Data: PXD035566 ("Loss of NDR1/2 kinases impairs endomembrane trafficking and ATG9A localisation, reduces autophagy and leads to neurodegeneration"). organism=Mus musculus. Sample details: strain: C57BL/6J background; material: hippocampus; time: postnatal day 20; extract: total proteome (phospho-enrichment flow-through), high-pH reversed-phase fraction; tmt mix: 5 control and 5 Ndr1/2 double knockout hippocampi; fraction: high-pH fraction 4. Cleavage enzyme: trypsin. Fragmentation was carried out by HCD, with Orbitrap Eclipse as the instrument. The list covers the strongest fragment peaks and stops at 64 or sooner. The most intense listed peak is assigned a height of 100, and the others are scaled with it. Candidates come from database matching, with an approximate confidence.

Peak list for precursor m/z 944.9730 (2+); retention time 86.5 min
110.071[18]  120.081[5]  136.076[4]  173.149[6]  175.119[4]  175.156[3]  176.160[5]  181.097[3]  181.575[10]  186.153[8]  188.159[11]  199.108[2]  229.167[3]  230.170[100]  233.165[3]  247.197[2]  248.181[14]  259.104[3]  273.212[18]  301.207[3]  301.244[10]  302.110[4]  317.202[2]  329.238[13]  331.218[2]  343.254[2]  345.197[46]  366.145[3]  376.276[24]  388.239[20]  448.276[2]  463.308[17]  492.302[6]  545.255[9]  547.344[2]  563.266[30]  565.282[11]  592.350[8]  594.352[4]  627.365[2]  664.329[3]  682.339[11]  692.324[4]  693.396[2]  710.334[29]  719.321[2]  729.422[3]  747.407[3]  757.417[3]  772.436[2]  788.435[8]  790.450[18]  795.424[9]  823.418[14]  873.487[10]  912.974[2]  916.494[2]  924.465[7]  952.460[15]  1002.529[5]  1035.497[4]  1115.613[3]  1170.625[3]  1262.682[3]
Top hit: [+229.1629]-DW[+31.9898]FIEM[+15.9949]PTESK[+229.1629]
Conf.: very likely
Mods: a TMT 6/10/11-plex tag on the N-terminus, dioxidation on W2, oxidation on M6 and a TMT 6/10/11-plex tag on K11; Order not fixed by the main ion series: none
Matched peaks:
m/z 120.08: imm. F
m/z 230.17: whole tag
m/z 317.20: a1
m/z 345.20: b1
m/z 376.28: y1
m/z 463.31: y2
m/z 545.26: b2-H2O
m/z 563.27: b2
m/z 592.35: y3
m/z 682.34: a3
m/z 692.32: b3-H2O
m/z 693.40: y4
m/z 710.33: b3
m/z 772.44: y5-H2O
m/z 790.45: y5
m/z 795.42: a4
m/z 823.42: b4
m/z 873.49: y6-CH4SO
m/z 912.97: prec-CH4SO(2+)
m/z 924.47: a5
m/z 952.46: b5
m/z 1002.53: y7-CH4SO
m/z 1035.50: b6-CH4SO
m/z 1115.61: y8-CH4SO
m/z 1262.68: y9-CH4SO